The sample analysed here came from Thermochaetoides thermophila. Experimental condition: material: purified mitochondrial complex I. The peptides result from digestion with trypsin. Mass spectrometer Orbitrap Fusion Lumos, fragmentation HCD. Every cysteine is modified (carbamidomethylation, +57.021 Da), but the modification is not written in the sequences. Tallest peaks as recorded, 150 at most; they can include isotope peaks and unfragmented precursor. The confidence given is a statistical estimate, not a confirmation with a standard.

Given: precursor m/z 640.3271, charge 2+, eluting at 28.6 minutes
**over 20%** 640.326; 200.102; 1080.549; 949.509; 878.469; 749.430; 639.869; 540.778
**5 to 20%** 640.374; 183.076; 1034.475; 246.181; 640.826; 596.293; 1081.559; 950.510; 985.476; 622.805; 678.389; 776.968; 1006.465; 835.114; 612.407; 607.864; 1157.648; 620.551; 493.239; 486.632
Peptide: AQMAEAFREVK
Reliability: confident
Modified residues: none; Calculated monoisotopic mass: 1278.6391 Da; Backbone bonds with an ion: 6 of 10; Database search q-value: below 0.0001; Precursor neutral mass: 1278.640 Da
Peak annotations: 183.076 = b(2)-NH3, 200.102 = b(2), 246.181 = y(2), 540.778 = y(9)(2+), 596.293 = y(10)-NH3(2+), 640.326 = parent(2+), 640.826 = parent(2+) isotope, 678.389 = y(5), 749.430 = y(6), 878.469 = y(7), 949.509 = y(8), 950.510 = y(8) isotope, 1034.475 = b(9), 1080.549 = y(9), 1081.559 = y(9) isotope